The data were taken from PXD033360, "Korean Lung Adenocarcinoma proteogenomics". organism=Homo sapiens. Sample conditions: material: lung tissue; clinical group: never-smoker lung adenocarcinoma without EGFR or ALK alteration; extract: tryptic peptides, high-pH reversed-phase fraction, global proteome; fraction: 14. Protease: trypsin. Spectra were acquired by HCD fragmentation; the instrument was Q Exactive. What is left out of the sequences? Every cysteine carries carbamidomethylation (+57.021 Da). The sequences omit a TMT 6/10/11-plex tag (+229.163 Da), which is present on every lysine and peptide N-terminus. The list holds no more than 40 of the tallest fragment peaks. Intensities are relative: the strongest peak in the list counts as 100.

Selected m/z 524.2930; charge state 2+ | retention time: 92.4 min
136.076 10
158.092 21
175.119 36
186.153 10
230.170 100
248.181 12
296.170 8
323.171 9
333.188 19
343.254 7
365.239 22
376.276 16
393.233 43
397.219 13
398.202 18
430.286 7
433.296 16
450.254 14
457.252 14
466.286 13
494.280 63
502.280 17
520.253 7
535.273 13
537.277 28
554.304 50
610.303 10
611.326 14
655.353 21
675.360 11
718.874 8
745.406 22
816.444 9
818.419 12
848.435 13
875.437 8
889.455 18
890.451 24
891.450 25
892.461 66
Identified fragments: 175.119: y1 +R | 457.252: y5 | 554.304: y6 +P | 655.353: y7 +T | 393.233: b1 +Y | 494.280: b2 +T | 745.406: b5 +PPG | 816.444: b6 +A | 158.092: y1-NH3 | 537.277: y6-NH3 | 365.239: a1 | 466.286: a2 | 323.171: int. PPGA | 136.076: imm Y | 230.170: whole tag
Proposed peptide: YTPPGAGR (prob. 99%)
Calculated monoisotopic mass: 1046.5712 Da | Explained intensity: 54% | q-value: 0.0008 | From protein: Filamin-C (FLNC, Q14315) | Protein positions: 833-840 | Organism: Homo sapiens | Neutral mass: 1046.571 Da | Order not shown by the fragments: P4-G5